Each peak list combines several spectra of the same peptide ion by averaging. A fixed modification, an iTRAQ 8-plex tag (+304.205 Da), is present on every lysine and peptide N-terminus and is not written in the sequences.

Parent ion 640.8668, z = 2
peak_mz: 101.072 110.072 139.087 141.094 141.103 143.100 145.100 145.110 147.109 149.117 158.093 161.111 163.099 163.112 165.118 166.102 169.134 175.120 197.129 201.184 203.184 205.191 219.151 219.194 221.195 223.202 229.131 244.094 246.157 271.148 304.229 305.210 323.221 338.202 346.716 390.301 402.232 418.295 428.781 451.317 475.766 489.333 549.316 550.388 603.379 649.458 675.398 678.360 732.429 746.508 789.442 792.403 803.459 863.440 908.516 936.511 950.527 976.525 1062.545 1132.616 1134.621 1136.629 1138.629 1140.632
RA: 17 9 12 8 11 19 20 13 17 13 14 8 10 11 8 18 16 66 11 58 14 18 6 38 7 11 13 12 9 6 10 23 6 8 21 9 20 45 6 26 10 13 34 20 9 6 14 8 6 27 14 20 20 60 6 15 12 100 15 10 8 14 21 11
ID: LANEGFVAR - 99%
Chemical formula: C50[13C]7H93N16[15N]O16
Protein match: Valine--tRNA ligase (valS, P07118)
Location: 910-918
Species: Escherichia coli
Order not shown by the fragments: none
Peak annotations: 175.12 y1, 246.16 y2, 549.32 y5, 678.36 y6, 792.40 y7, 863.44 y8, 418.30 b1, 489.33 b2, 603.38 b3, 732.43 b4, 789.44 b5, 936.51 b6, 158.09 y1-NH3, 229.13 y2-NH3, 390.30 a1, 908.52 a6, 305.21 tag ion

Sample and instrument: The sample was prepared from Escherichia coli. Which fragmentation method? HCD.